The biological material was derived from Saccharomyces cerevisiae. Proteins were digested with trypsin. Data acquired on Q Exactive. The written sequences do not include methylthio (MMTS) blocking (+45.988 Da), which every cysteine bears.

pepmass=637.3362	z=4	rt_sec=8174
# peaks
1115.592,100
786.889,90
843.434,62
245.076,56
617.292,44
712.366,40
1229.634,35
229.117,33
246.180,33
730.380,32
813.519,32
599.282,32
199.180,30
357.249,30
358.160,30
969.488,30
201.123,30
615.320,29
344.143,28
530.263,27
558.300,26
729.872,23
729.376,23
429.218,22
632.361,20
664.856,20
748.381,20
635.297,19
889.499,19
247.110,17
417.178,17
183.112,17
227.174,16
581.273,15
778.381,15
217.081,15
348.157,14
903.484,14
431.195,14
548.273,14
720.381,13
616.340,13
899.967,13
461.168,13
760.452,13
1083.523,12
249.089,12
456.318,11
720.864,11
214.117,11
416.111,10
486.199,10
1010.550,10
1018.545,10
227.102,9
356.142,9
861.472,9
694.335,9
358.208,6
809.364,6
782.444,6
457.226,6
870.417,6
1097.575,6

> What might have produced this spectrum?
VM(ox)TSISILLDEVNPEEKKEEVK - 0.99

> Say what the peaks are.
183.112: b2-CH4SO, 199.180: internal-IL-CO, 201.123: internal-SI, 214.117: internal-VN, 217.081: internal-DE-CO, 227.102: internal-PE, 227.174: internal-IL, 229.117: internal-LD, 245.076: internal-DE, 246.180: y2, 247.110: b2, 249.089: internal-M(ox)T, 344.143: internal-DEV, 348.157: b3, 356.142: internal-PEE, 358.160: internal-LDE, 417.178: b4-H2O, 457.226: internal-LDEV, 530.263: b5-H2O, 548.273: b5, 558.300: y9++, 615.320: y10++, 617.292: b6-H2O, 632.361: y5, 635.297: b6, 664.856: y11++, 720.864: y12-NH3++, 729.376: y12++, 729.872: y12++ 13C, 730.380: b7-H2O, 748.381: b7, 760.452: y6, 778.381: y13-NH3++, 786.889: y13++, 843.434: y14++, 861.472: b8, 889.499: y7, 899.967: y15++, 1018.545: y8, 1097.575: y9-H2O, 1115.592: y9, 1229.634: y10

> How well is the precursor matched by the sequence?
Calculated m/z: 637.3372; error: -1.6 ppm.

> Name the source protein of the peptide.
Coatomer subunit beta (SEC26, P41810), residues 623 to 644.